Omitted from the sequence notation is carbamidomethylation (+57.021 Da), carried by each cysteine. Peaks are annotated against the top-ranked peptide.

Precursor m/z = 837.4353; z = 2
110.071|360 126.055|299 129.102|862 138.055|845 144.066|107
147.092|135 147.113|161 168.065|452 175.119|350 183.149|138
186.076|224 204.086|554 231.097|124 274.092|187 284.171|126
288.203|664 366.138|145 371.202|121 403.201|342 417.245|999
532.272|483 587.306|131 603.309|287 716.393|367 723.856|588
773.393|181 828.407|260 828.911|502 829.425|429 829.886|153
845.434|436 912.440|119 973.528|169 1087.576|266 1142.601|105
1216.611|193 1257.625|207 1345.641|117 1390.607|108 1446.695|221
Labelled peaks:
175.119: y1
231.097: internal-TE
288.203: y2
417.245: y3
532.272: y4
587.306: b5
603.309: y5
716.393: y6
723.856: y12^2
773.393: y13^2
828.407: y7-NH3
845.434: y7
973.528: y8
1087.576: y9
1142.601: b10
1216.611: y10
1257.625: b11
1345.641: y11
1446.695: y12
Shortlist:
1. KVTEENKELAN[Deamidated]ELR (secure, 99%)
Error: -4.3 ppm | Matched intensity: 49% | Bonds covered: 13 of 13 | Measured neutral mass: 1672.856 Da | Order not shown by the fragments: none

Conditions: Species of origin: Homo sapiens. Digestion was done with trypsin. The technique used to fragment the peptides was HCD.